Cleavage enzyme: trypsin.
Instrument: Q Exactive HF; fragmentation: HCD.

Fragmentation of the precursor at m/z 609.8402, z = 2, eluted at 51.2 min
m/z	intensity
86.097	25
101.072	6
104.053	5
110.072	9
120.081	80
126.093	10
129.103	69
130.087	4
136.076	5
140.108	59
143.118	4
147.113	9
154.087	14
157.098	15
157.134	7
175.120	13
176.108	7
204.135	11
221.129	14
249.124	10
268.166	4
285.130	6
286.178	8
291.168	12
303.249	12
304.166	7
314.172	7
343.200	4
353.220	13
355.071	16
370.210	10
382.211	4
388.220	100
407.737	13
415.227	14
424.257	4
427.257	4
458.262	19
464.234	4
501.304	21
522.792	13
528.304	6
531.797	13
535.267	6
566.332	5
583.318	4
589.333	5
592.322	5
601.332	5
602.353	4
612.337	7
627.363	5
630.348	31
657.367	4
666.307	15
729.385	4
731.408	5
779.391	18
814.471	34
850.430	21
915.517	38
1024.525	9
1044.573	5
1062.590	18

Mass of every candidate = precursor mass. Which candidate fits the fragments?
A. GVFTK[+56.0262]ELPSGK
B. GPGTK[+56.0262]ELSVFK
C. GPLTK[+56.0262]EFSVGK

The answer is GVFTK[+56.0262]ELPSGK, option A. b and y ion matches: 15 for A, 2 for B and 4 for C.

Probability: 0.90
Assigned peaks:
y1 147.113
y2 204.135
y3 291.168
y4 388.220
y5 501.304
y6 630.348
y7 814.471
y7^2 407.737
y8 915.517
y8^2 458.262
y9 1062.590
y9^2 531.797
b2 157.098
b3 304.166
b5 589.333
y1-NH3 130.087
y4-H2O 370.210
y6-H2O 612.337
y9-H2O 1044.573
y9-H2O^2 522.792
a2 129.103
parent-NH3^2 601.332
int. FT-CO 221.129
int. FT 249.124
int. TK[+56.0262]-H2O 268.166
int. TK[+56.0262] 286.178
int. K[+56.0262]E 314.172
int. K[+56.0262]EL 427.257
int. TK[+56.0262]EL 528.304
imm L/I 86.097
imm F 120.081